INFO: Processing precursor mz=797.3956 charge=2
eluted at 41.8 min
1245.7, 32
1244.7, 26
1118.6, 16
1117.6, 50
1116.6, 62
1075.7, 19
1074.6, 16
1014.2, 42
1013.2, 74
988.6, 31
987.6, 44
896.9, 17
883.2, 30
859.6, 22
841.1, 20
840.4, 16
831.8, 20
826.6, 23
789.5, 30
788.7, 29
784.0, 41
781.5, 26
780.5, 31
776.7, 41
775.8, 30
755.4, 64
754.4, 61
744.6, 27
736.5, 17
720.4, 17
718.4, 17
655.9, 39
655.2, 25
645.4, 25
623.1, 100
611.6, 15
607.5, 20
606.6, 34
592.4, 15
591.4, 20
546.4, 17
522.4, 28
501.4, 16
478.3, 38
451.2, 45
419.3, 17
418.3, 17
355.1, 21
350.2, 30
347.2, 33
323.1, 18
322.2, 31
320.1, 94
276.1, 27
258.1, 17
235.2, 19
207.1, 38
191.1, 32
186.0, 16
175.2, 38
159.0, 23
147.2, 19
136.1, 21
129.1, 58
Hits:
1) YWKEQDVVQGWR, 99%
Modifications: none
Matched intensity: 31%
Backbone bonds with an ion: 9 of 11
Protein: Microtubule-associated protein 1A (Map1a, Q9QYR6)
Residues: 1620-1631
Observed mass: 1592.777 Da
Explained peaks:
  623.1 y10++
  1116.6 y9
  1117.6 y9 iso1
  987.6 y8
  478.3 b3
  175.2 y1
  322.2 a2
  988.6 y8 iso1
  350.2 b2
  788.7 precursor-H2O++
  744.6 y6
  1244.7 y10
  645.4 y5
  159.0 imm(W)
  859.6 y7
  718.4 b5-NH3
  546.4 y4
  418.3 y3

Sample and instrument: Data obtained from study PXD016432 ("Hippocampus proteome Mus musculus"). The sample was taken from Mus musculus. The protease here was trypsin. Precursors were fragmented using HCD; instrument: Orbitrap Fusion ETD. Low-resolution MS/MS; allow 0.5 m/z on fragment masses.